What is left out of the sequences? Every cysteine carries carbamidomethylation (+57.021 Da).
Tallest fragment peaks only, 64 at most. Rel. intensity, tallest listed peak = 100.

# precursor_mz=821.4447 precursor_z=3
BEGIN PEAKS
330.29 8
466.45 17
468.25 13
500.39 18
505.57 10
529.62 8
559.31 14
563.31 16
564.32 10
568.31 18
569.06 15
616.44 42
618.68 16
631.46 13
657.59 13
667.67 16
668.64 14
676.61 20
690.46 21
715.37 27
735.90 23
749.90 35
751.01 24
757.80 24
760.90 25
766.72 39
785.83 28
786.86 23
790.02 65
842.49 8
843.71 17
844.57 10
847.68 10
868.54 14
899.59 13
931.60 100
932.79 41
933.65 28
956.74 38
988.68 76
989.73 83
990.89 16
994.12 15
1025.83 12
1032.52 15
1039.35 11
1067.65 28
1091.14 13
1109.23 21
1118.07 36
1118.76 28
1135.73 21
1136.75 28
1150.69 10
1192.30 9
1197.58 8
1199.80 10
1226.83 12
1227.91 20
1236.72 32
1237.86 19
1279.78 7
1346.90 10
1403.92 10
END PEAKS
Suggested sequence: VETGVIKPGM[+15.9949]VVTFGPTGLSTEVK, 50%; else VETGVLKPGM[+15.9949]VVTFGPTGLSTEVK, 50%
Leucine and isoleucine cannot be told apart here.
Precursor neutral mass: 2461.312 Da
Interpreted peaks (best match):
* 931.60 = y9
* 988.68 = y10
* 766.72 = b15^2
* 1118.07 = y22^2
* 1236.72 = y12
* 1118.76 = y11-NH3
* 1135.73 = y11
* 676.61 = y6
* 1237.86 = y12 isotope
* 466.45 = y9^2
* 563.31 = y5
* 994.12 = b20^2
* 868.54 = y17^2
* 468.25 = b5-H2O
* 1226.83 = b12
* 330.29 = b3

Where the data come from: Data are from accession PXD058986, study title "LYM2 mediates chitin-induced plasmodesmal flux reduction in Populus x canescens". Source species: Populus tremula x Populus alba. Recorded for this sample: strain: INRA 717-1B4; material: leaf; extract: chitin bead affinity pull-down, SDS-PAGE gel slice in-gel tryptic digest. Digestion: trypsin. Data acquired on LTQ Orbitrap Velos. Fragments were measured at unit resolution, so match them within 0.5 m/z.